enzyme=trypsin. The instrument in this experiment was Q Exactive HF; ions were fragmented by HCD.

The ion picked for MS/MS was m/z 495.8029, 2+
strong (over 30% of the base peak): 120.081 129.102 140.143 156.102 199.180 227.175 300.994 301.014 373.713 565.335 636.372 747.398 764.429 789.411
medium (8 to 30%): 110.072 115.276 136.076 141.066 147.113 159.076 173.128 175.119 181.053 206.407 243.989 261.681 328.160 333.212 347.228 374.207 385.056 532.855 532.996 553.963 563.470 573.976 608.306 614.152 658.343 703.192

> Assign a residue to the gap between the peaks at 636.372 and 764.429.
The spacing comes out at 128.057. That corresponds to glutamine (Q), residue mass 128.059.

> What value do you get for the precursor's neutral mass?
989.591 Da, obtained as 2 × (m/z − 1.00728).

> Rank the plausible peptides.
LLQAAFK(lac)K, probability 90%

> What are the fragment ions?
199.18 is a2, 120.08 is Imm-F, 636.37 is y5, 764.43 is y6, 747.40 is y6-NH3, 227.18 is b2, 565.34 is y4, 129.10 is y1-H2O, 347.23 is y2, 374.21 is y6-NH3++, 147.11 is y1

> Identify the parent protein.
Microtubule-associated protein RP/EB family member 1 isoform X1 (LOC113207075, A0A6J1SEV8, Frankliniella occidentalis), residues 77 to 84 (other genes whose proteins hold it: 1).

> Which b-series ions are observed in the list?
b2.

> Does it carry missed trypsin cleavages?
Missed sites: 0.

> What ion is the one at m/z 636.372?
That's y5 at m/z 636.372, in other words the last 5 residues (AAFKK), charge 1+.